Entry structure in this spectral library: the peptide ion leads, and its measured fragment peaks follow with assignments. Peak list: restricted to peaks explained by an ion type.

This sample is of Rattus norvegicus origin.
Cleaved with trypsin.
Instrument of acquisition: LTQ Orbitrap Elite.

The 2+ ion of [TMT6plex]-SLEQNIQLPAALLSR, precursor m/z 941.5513
230.170,1.00 <cleaved tag>
175.119,0.58 <y1>
801.430,0.54 <b5>
727.444,0.49 <y7>
1042.573,0.49 <b7>
430.286,0.45 <b2>
933.045,0.40 <p-NH3²⁺>
559.326,0.36 <b3>
317.202,0.35 <b1>
687.388,0.35 <b4>
1155.657,0.33 <b8>
240.135,0.30 <int. PAA>
353.220,0.23 <int. LPAA>
289.209,0.21 <a1>
402.293,0.20 <a2>
1081.684,0.18 <y10>
245.125,0.16 <y2-NH3>
375.237,0.15 <y3>
531.339,0.13 <a3>
Reliability: 0.99

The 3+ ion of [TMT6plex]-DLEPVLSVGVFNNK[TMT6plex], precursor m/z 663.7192
587.324,1.00 <b3>
783.445,0.83 <b5>
230.170,0.43 <cleaved tag>
751.429,0.39 <y4>
604.361,0.36 <y3>
120.081,0.33 <immonium F>
490.319,0.33 <y2>
376.276,0.32 <y1>
965.549,0.28 <b7-H2O>
907.520,0.25 <y6>
896.529,0.23 <b6>
983.562,0.21 <b7>
684.378,0.17 <b4>
169.134,0.16 <int. PV-CO>
755.453,0.15 <a5>
734.406,0.11 <y4-NH3>
244.129,0.11 <int. SVG>
1139.659,0.11 <b9>
458.280,0.10 <b2>
345.198,0.07 <b1>
201.123,0.06 <int. LS>
197.129,0.06 <int. PV>
187.108,0.05 <int. SV>
559.333,0.05 <a3>
159.113,0.04 <int. SV-CO>
183.113,0.04 <int. LS-H2O>
262.119,0.04 <int. FN>
Reliability: 0.99